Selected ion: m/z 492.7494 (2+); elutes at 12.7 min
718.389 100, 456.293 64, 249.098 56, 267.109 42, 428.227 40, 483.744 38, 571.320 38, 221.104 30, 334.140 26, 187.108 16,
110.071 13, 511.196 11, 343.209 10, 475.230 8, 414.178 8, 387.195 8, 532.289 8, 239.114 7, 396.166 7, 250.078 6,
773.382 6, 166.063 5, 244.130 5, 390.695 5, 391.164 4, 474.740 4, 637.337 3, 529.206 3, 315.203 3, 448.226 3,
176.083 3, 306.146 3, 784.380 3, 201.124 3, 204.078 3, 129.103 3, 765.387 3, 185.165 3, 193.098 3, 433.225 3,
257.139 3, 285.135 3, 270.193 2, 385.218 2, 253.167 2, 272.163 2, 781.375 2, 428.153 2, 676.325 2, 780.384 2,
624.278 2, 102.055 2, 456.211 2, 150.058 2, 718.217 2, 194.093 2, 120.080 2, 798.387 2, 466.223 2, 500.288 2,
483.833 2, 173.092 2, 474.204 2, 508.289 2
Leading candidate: EHFDLRPA
Match confidence: 0.99
Calculated monoisotopic mass: 983.4825 Da; Error: +1.8 ppm; Explained intensity: 74%; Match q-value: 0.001; Neutral mass: 983.484 Da; Order not shown by the fragments: none
Assigned peaks:
718.389 100 = y6+, 456.293 64 = y4+, 249.098 56 = b2-H2O+, 267.109 42 = b2+, 428.227 40 = y7++, 483.744 38 = precursor-H2O++, 571.320 38 = y5+, 221.104 30 = ?, 334.140 26 = ?, 187.108 16 = y2+,
110.071 13 = imm. H, 511.196 11 = b4-H2O+, 343.209 10 = y3+, 475.230 8 = ?, 414.178 8 = b3+, 387.195 8 = ?, 532.289 8 = internal FDLR, 239.114 7 = a2+, 396.166 7 = b3-H2O+, 250.078 6 = ?,
773.382 6 = ?, 166.063 5 = ?, 244.130 5 = ?, 390.695 5 = b6-H2O++, 391.164 4 = ?, 474.740 4 = ?, 637.337 3 = ?, 529.206 3 = b4+, 315.203 3 = ?, 448.226 3 = b7++,
176.083 3 = ?, 306.146 3 = ?, 784.380 3 = ?, 201.124 3 = ?, 204.078 3 = ?, 129.103 3 = ?, 765.387 3 = ?, 185.165 3 = ?, 193.098 3 = ?, 433.225 3 = ?,
257.139 3 = internal HF-CO, 285.135 3 = internal HF, 270.193 2 = internal LR, 385.218 2 = internal DLR, 253.167 2 = ?, 272.163 2 = ?, 781.375 2 = ?, 428.153 2 = ?, 676.325 2 = ?, 780.384 2 = b6-H2O+,
624.278 2 = b5-H2O+, 102.055 2 = a1+, 456.211 2 = ?, 150.058 2 = ?, 718.217 2 = ?, 194.093 2 = ?, 120.080 2 = imm. F, 798.387 2 = b6+, 466.223 2 = ?, 500.288 2 = ?,
483.833 2 = ?, 173.092 2 = ?, 474.204 2 = ?, 508.289 2 = ?

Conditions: Sample details: organism: Desulfofundulus kuznetsovii; strain: TPOSR; material: cells; genotype: wild type; treatment: electron donor: lactate (control); dose: 20 mM; time: mid-exponential phase; setting: 55 °C. Protease: trypsin. Note that the data were acquired on Orbitrap Exploris 480 with HCD fragmentation.